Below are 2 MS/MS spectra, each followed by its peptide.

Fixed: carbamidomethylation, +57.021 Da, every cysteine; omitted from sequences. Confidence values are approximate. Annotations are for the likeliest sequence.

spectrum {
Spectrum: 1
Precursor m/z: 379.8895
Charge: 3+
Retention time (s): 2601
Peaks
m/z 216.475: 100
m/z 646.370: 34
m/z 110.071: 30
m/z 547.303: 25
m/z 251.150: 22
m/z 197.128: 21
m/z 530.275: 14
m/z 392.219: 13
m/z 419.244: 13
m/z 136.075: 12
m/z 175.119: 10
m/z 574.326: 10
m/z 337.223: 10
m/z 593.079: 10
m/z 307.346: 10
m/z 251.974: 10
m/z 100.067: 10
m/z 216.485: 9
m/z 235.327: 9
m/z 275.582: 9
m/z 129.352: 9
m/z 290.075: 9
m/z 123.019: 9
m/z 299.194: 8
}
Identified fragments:
175.12	y1 +R
419.24	y3 +ML
547.30	y4 +Q
646.37	y5 +V
392.22	y6^2+ +H
530.28	y4-NH3
337.22	b3-H2O
110.07	Imm-H
Proposed sequence: QLLHVQMLR (99%)
Matched intensity: 36%; Precursor neutral mass: 1136.647 Da; Order taken from the database: Q1-L3, M7-L8

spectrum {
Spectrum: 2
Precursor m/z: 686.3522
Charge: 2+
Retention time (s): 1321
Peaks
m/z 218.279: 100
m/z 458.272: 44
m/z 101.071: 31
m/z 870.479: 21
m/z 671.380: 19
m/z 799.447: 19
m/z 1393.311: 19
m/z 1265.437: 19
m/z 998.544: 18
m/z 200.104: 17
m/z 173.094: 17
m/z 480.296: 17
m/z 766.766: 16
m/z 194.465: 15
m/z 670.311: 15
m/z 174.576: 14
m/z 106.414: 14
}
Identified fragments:
458.27	y4
671.38	y7 +GGV
799.45	y8 +Q
870.48	y9 +A
998.54	y10 +Q
101.07	Imm-Q
Proposed sequence: SSQAQAQGGVPVSR (90%)
Matched intensity: 37%; Precursor neutral mass: 1370.690 Da; Order taken from the database: S1-A4, G8-V10, P11-R14

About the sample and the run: Digestion was done with trypsin. Instrument: Q Exactive, HCD.